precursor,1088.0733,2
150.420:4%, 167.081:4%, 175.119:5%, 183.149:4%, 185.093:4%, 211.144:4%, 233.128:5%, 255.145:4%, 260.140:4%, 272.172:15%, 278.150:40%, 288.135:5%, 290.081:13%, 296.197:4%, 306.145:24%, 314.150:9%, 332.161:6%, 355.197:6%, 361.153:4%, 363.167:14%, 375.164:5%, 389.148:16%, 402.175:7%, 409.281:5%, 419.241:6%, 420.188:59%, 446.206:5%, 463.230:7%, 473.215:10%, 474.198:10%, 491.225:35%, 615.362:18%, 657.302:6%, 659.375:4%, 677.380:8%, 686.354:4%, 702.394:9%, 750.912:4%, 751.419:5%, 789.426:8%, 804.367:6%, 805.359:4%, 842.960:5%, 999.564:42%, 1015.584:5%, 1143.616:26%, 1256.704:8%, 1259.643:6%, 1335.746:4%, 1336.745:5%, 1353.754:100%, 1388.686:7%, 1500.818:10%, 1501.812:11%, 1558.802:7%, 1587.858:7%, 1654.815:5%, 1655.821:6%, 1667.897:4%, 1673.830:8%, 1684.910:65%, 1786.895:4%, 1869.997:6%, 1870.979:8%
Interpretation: [Carbamidomethyl]-TFGGAPSFPLGSPLSSPVFPR
Estimated confidence: 30%
Observed mass: 2174.132 Da
Fragment annotation:
int(PS-H2O)	167.081
y1	175.119
int(PL-CO)	183.149
int(PS)	185.093
int(PL)	211.144
y2-NH3	255.145
y2	272.172
a2	278.150
b2-H2O	288.135
b2	306.145
int(PSF-H2O)	314.150
int(PSF)	332.161
int(PLGS)	355.197
b3	363.167
b4-H2O	402.175
y3	419.241
b4	420.188
a5	463.230
b5-H2O	473.215
b5	491.225
y5	615.362
b7-H2O	657.302
y13^2	677.380
y6	702.394
y14^2	750.912
y14^2 M+1	751.419
y7	789.426
b8-H2O	804.367
y16^2	842.960
y9	999.564
y11	1143.616
y12	1256.704
y13-H2O	1335.746
y13-H2O M+1	1336.745
y13	1353.754
y14	1500.818
y14 M+1	1501.812
y15	1587.858
y16	1684.910
y19	1869.997

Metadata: Organism(s): Sus scrofa domesticus. Porcine hearts decellularized and processed to ECM hydrogel; bottom-up proteomics digestion; LC-MS/MS on Q Exactive HF. Sample details: material: decellularized heart extracellular matrix hydrogel. Enzyme used for proteolysis: trypsin. How were the spectra acquired? On Q Exactive HF, using HCD.